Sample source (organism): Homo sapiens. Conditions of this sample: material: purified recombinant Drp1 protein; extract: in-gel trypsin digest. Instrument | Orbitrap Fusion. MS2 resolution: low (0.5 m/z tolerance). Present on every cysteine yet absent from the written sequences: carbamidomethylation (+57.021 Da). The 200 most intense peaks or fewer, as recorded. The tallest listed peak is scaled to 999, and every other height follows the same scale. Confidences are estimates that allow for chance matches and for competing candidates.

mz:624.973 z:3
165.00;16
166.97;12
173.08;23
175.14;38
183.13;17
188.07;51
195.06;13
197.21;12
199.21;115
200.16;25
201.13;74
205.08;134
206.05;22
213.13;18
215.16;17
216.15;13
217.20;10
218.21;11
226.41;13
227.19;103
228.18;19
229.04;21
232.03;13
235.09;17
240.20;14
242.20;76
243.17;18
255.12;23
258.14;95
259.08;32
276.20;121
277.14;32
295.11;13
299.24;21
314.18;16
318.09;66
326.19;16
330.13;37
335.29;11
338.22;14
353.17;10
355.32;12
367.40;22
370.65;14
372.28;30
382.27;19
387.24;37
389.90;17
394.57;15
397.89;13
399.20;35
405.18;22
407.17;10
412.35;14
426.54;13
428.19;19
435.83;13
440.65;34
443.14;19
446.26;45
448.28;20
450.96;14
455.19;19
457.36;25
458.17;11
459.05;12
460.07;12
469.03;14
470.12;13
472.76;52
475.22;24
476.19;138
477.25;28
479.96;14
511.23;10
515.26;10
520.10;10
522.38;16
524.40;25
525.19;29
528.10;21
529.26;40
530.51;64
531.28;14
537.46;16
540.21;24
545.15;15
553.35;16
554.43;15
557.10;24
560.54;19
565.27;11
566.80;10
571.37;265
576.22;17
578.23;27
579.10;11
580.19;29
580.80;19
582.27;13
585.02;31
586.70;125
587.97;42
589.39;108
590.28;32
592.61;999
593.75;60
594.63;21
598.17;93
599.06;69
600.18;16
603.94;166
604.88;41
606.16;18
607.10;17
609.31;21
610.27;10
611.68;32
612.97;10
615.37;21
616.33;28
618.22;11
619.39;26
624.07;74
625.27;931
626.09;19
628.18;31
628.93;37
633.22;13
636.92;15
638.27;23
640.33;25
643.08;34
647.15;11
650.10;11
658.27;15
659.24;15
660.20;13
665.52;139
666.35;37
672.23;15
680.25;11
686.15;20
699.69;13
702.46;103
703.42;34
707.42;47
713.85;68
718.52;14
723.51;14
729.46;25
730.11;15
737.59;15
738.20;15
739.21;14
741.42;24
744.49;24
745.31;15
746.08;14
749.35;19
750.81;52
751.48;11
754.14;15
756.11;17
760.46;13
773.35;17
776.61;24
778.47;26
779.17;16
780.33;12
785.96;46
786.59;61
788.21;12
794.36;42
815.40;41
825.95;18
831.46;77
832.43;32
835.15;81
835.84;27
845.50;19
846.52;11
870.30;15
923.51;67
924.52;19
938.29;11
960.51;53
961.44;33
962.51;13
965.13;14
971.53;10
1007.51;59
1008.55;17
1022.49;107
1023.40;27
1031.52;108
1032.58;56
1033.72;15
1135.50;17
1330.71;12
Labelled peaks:
276.20	y2
405.18	y3
476.19	y4
589.39	y5
702.46	y6
831.46	y7
960.51	y8
1031.52	y9
778.47	y13(2+)
835.15	y14(2+)
205.08	b2
318.09	b3
446.26	b4
586.70	b10(2+)
258.14	y2-H2O
665.52	y12-H3PO4(2+)
729.46	y13-H3PO4(2+)
785.96	y14-H3PO4(2+)
529.26	b5-H3PO4
616.33	b6-H3PO4
744.49	b7-H3PO4
472.76	b9-H3PO4(2+)
571.37	y5-H2O or y10-H2O(2+)
592.61	precursor-H3PO4(3+)
477.25	y4 iso1
590.28	y5 iso1
703.42	y6 iso1
745.31	b7-H3PO4 iso1
832.43	y7 iso1
961.44	y8 iso1
1032.58	y9 iso1
Best candidate: GM[+15.9949]LKT[+79.9663]SKAEELLAEEK
Conf.: 0.75
Could also be: GM[+15.9949]LKTS[+79.9663]KAEELLAEEK 0.25
The peaks do not settle the modification site.
From protein: Dynamin-1-like protein (DNM1L, O00429) | Location: 591-606 | Taxon: Homo sapiens | Neutral mass: 1871.897 Da